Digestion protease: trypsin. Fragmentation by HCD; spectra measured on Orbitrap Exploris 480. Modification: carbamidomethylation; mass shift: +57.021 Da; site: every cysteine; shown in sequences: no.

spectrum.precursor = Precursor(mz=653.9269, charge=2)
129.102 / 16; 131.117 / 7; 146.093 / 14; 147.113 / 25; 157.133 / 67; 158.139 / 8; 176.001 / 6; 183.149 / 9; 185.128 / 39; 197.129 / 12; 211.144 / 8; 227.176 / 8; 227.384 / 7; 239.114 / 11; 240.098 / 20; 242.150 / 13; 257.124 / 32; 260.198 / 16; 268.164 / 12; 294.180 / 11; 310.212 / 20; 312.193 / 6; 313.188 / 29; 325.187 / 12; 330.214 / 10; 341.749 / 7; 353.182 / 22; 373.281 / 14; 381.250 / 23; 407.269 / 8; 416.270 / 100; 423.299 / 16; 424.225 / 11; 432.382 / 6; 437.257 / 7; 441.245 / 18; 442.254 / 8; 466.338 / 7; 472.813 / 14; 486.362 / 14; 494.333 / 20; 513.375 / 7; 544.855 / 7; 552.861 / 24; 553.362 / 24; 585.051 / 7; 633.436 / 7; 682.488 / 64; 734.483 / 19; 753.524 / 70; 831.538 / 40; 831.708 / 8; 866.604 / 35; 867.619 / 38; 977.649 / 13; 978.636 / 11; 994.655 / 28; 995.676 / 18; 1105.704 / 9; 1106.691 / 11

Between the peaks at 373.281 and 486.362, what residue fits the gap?
It works out to 113.081, which fits leucine or isoleucine (L/I) (residue mass 113.084).

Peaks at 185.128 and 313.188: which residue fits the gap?
Delta = 128.060; match: glutamine (Q) (residue mass 128.059).

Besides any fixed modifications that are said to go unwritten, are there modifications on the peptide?
Modifications to report: none.

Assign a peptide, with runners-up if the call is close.
ALQQIAPVLLLK
Match confidence: 99%
Close rivals: none

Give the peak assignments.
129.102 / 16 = y(1)-H2O; 131.117 / 7 = n/a; 146.093 / 14 = n/a; 147.113 / 25 = y(1); 157.133 / 67 = a(2); 158.139 / 8 = n/a; 176.001 / 6 = n/a; 183.149 / 9 = n/a; 185.128 / 39 = b(2); 197.129 / 12 = int. PV; 211.144 / 8 = n/a; 227.176 / 8 = int. LL; 227.384 / 7 = n/a; 239.114 / 11 = n/a; 240.098 / 20 = n/a; 242.150 / 13 = int. LQ; 257.124 / 32 = int. QQ; 260.198 / 16 = y(2); 268.164 / 12 = int. APV; 294.180 / 11 = n/a; 310.212 / 20 = int. PVL; 312.193 / 6 = n/a; 313.188 / 29 = b(3); 325.187 / 12 = n/a; 330.214 / 10 = n/a; 341.749 / 7 = y(6)++; 353.182 / 22 = n/a; 373.281 / 14 = y(3); 381.250 / 23 = int. IAPV; 407.269 / 8 = n/a; 416.270 / 100 = n/a; 423.299 / 16 = int. PVLL; 424.225 / 11 = b(4)-NH3; 432.382 / 6 = n/a; 437.257 / 7 = n/a; 441.245 / 18 = b(4); 442.254 / 8 = n/a; 466.338 / 7 = n/a; 472.813 / 14 = n/a; 486.362 / 14 = y(4); 494.333 / 20 = n/a; 513.375 / 7 = n/a; 544.855 / 7 = n/a; 552.861 / 24 = n/a; 553.362 / 24 = y(10)-NH3++; 585.051 / 7 = n/a; 633.436 / 7 = n/a; 682.488 / 64 = y(6); 734.483 / 19 = n/a; 753.524 / 70 = y(7); 831.538 / 40 = n/a; 831.708 / 8 = n/a; 866.604 / 35 = y(8); 867.619 / 38 = n/a; 977.649 / 13 = y(9)-NH3; 978.636 / 11 = n/a; 994.655 / 28 = y(9); 995.676 / 18 = n/a; 1105.704 / 9 = y(10)-NH3; 1106.691 / 11 = n/a

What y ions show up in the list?
y1, y2, y3, y4, y6, y7, y8 and y9.

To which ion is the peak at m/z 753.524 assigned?
That peak, m/z 753.524, is y(7): the last 7 residues (APVLLLK), charge 1+.